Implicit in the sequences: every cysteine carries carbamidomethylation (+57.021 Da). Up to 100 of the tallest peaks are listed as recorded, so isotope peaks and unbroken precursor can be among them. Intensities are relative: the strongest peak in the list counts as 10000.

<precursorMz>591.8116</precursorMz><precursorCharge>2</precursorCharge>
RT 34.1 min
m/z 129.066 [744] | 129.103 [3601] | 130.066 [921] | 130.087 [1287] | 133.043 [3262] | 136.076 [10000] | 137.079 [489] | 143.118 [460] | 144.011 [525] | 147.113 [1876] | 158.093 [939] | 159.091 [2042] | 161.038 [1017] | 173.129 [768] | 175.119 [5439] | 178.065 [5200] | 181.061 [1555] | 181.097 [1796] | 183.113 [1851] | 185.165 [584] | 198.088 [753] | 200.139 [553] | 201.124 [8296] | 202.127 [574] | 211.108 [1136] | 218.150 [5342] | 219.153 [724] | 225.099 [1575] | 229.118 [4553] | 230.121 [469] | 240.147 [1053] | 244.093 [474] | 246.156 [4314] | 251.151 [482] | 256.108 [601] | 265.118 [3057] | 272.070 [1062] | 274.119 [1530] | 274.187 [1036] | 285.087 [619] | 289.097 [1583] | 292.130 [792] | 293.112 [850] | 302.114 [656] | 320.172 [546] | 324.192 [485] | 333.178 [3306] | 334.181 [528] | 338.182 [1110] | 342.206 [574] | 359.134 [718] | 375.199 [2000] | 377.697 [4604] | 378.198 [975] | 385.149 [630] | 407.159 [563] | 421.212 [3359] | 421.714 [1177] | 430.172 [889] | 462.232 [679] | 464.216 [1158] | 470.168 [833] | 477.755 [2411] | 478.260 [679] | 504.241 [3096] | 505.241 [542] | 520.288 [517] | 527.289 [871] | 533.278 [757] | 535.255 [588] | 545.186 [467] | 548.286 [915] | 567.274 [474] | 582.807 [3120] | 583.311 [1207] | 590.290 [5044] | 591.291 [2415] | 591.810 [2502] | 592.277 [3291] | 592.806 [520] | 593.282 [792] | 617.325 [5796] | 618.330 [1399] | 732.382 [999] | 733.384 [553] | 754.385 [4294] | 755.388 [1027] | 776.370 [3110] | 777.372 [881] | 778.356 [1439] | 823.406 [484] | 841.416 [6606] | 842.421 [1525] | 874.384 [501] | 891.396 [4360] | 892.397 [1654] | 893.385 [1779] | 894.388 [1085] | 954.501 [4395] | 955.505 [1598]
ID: EVLSHLQ[Deamidated]AQ[Deamidated]R
Match confidence: 99%
Other candidates: nothing close
Chemical formula: C50H83N15O18
Monoisotopic mass: 1181.6041 Da
Precursor mass error: +3.9 ppm
Share of listed intensity explained: 43%
Protein match: Filensin (BFSP1, Q12934)
Position in protein: 230-239
Organism: Homo sapiens
Precursor neutral mass: 1181.609 Da
Order not fixed by the main ion series: A8-Q9
Peak assignments:
* 158.093 = y1-NH3
* 175.119 = y1
* 201.124 = a2
* 202.127 = a2 13C
* 211.108 = b2-H2O
* 229.118 = b2
* 230.121 = b2 13C
* 320.172 = internal-LSH-H2O
* 324.192 = b3-H2O
* 338.182 = internal-LSH
* 342.206 = b3
* 375.199 = y3
* 377.697 = y6^2+
* 378.198 = y6^2+ 13C
* 421.212 = y7^2+
* 421.714 = y7^2+ 13C
* 477.755 = y8^2+
* 478.260 = y8^2+ 13C
* 504.241 = y4
* 505.241 = y4 13C
* 527.289 = y9^2+
* 548.286 = b5-H2O
* 582.807 = prec-H2O^2+
* 583.311 = prec-H2O^2+ 13C
* 591.810 = prec^2+
* 617.325 = y5
* 618.330 = y5 13C
* 754.385 = y6
* 755.388 = y6 13C
* 823.406 = y7-H2O
* 841.416 = y7
* 842.421 = y7 13C
* 954.501 = y8
* 955.505 = y8 13C

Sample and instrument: Biological source: Homo sapiens. Sample details: material: lens fiber cells; extract: urea-insoluble fraction; lens region: inner nucleus. The digest was prepared with trypsin. Fragmentation: HCD; instrument: Q Exactive.